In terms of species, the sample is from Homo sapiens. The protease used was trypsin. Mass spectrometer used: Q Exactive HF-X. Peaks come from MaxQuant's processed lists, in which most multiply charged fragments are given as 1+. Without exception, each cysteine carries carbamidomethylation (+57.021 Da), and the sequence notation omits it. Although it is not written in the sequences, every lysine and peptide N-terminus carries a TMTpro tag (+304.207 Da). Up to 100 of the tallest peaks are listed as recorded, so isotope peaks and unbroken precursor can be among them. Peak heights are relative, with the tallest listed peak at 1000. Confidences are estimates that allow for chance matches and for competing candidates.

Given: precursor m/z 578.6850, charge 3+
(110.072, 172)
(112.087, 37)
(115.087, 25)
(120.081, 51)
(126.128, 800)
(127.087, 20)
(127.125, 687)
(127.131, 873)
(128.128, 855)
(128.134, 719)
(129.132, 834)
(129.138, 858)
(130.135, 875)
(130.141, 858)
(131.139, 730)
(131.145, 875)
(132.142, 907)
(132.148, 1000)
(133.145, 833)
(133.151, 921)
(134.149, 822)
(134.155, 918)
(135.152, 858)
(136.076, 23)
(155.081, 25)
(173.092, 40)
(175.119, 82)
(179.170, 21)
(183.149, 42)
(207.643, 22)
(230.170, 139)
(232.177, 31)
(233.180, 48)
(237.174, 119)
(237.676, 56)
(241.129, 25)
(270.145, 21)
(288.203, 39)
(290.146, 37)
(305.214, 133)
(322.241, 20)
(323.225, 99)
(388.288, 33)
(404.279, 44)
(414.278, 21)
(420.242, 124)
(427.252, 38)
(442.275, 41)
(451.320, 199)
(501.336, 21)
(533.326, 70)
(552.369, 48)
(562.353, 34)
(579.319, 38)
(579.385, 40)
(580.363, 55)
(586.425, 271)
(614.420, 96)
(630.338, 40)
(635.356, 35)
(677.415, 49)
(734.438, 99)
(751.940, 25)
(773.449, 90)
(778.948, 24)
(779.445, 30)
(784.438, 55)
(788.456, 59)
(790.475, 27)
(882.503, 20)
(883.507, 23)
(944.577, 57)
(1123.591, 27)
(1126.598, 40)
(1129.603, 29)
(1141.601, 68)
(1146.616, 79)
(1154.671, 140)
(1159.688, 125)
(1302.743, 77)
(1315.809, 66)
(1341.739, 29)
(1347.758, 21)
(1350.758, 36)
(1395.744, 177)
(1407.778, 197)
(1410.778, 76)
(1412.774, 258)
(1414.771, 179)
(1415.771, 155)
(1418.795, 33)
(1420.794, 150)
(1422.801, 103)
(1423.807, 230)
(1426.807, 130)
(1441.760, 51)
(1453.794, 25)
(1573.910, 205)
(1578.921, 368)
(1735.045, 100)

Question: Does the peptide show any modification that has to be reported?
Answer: No modifications to list.

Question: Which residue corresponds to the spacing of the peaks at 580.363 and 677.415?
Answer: Delta = 97.052; match: proline (P) (residue mass 97.053).

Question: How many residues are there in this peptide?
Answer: Number of residues: 10.

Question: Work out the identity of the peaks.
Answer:
451.320 → y1
580.363 → y2
677.415 → y3
734.438 → y4
944.577 → y6
420.242 → b1
533.326 → b2
790.475 → b4
562.353 → y2-H2O
773.449 → b4-NH3
112.087 → imm R-NH3
305.214 → intact tag
126.128 → reporter ion
127.125 → reporter ion
127.131 → reporter ion
128.128 → reporter ion
128.134 → reporter ion
129.132 → reporter ion
129.138 → reporter ion
130.135 → reporter ion
130.141 → reporter ion
131.139 → reporter ion
131.145 → reporter ion
132.142 → reporter ion
132.148 → reporter ion
133.145 → reporter ion
133.151 → reporter ion
134.149 → reporter ion
134.155 → reporter ion
135.152 → reporter ion

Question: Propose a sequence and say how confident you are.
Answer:
- DLTRPLGPEK, 99%

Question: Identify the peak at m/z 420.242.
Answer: mz=420.242; ion=b1; description=the first residue (D), charge 1+

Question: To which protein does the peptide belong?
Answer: Transforming acidic coiled-coil-containing protein 2 (TACC2, O95359), residues 1441 to 1450.

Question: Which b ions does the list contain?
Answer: b1, b2 and b4.

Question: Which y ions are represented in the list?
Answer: y1, y2, y3, y4 and y6.